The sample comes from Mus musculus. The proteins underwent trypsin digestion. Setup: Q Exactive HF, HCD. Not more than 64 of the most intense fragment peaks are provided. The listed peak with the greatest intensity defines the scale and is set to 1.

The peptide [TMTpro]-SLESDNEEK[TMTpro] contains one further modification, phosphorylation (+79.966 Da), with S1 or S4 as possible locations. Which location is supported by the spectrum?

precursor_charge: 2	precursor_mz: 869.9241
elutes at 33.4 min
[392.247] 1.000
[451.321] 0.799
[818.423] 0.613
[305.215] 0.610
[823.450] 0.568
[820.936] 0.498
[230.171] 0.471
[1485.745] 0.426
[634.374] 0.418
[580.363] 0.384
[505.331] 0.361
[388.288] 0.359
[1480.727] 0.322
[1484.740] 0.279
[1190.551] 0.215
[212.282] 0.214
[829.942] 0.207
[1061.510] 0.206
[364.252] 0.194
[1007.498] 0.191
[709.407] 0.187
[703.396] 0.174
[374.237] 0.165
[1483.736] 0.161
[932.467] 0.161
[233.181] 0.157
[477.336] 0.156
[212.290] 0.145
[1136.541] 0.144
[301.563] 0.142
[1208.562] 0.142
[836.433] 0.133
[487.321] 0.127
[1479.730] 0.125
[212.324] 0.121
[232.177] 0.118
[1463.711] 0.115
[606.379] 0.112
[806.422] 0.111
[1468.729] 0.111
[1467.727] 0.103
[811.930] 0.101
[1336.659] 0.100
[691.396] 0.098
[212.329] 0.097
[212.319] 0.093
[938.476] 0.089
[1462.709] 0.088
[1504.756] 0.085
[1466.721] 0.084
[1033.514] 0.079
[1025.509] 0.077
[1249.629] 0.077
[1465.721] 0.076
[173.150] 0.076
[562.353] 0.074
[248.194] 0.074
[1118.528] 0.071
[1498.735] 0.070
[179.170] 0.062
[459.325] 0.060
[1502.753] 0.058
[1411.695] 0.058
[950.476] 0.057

Agreement with b1 at 392.247, b2 at 505.331 and b3 at 634.374 is found for S4 but not for S1. Position of the modification: S4. Written out: [TMTpro]-SLES[Phospho]DNEEK[TMTpro].

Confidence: 99%
Ions assigned: 451.321 -> y1, 580.363 -> y2, 709.407 -> y3, 823.450 -> y4, 938.476 -> y5, 392.247 -> b1, 505.331 -> b2, 634.374 -> b3, 562.353 -> y2-H2O, 691.396 -> y3-H2O, 806.422 -> y4-NH3, 1007.498 -> y6-H3PO4, 1136.541 -> y7-H3PO4, 1249.629 -> y8-H3PO4, 487.321 -> b2-H2O, 703.396 -> b4-H3PO4, 818.423 -> b5-H3PO4, 932.467 -> b6-H3PO4, 1061.510 -> b7-H3PO4, 1190.551 -> b8-H3PO4, 364.252 -> a1, 477.336 -> a2, 606.379 -> a3, 820.936 -> precursor-H3PO4++, 305.215 -> cleaved tag